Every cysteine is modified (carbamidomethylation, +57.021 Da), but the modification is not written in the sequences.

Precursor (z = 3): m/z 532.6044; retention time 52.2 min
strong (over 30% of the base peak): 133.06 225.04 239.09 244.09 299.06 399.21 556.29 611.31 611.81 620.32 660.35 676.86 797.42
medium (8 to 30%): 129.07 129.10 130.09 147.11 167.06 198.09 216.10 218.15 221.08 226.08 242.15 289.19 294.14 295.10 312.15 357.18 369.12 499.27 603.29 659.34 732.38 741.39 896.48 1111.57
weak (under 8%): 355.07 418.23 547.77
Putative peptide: N[+0.9840]QLQNTVHELEAAK
Estimated probability: 0.50
Next best: NQ[+0.9840]LQNTVHELEAAK (0.45)
Taxon: Homo sapiens
Assigned peaks, assuming the first:
* 147.11 = y1
* 218.15 = y2
* 289.19 = y3
* 418.23 = y4
* 660.35 = y6
* 797.42 = y7
* 399.21 = y7 2+
* 896.48 = y8
* 499.27 = y9 2+
* 1111.57 = y10
* 556.29 = y10 2+
* 620.32 = y11 2+
* 676.86 = y12 2+
* 244.09 = b2
* 357.18 = b3
* 129.10 = y1-H2O
* 130.09 = y1-NH3
* 547.77 = y10-NH3 2+
* 611.31 = y11-H2O 2+
* 611.81 = y11-NH3 2+
* 732.38 = y13-NH3 2+
* 226.08 = b2-H2O
* 216.10 = a2
* 242.15 = internal-QL

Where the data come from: Biological source: Homo sapiens. Protein cleavage by trypsin. Fragment ions were generated by HCD.